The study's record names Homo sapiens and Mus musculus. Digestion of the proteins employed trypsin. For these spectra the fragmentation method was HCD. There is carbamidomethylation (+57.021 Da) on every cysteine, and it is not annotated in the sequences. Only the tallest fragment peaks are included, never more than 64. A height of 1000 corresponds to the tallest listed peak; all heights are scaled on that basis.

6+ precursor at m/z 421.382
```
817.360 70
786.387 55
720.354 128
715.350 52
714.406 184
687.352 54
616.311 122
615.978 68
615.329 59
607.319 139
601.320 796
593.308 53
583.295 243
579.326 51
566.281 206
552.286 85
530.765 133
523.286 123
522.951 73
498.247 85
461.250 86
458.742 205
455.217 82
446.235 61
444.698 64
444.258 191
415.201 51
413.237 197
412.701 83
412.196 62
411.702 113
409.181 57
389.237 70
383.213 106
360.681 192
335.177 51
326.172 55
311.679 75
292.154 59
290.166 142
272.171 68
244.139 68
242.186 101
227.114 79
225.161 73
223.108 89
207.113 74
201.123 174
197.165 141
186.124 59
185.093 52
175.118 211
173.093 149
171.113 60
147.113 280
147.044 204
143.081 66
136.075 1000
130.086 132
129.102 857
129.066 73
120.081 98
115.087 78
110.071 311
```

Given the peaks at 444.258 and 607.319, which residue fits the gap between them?
Between the peaks lies a gap of 163.061, matching tyrosine (Y), for which the residue mass is 163.063.

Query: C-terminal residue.
Residue: arginine (R).

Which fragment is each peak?
m/z 136.075: immonium Y
m/z 110.071: immonium H
m/z 583.295: y5
m/z 175.118: y1
m/z 566.281: y11(2+)
m/z 458.742: y8(2+)
m/z 360.681: y6(2+)
m/z 444.258: b4
m/z 607.319: b5
m/z 530.765: y10(2+)
m/z 720.354: y6
m/z 523.286: b10(2+)
m/z 616.311: y18(3+) 13C
m/z 227.114: b2-NH3
m/z 615.978: y18(3+)
m/z 244.139: b2
m/z 446.235: y4
m/z 615.329: b12(2+)
m/z 292.154: y5(2+)
m/z 409.181: int(HAAE)
m/z 335.177: y9(3+)
m/z 579.326: a5

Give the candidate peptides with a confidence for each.
SRLSYAGGRPPSYAGSPVHHAAER
Probability correct: 99%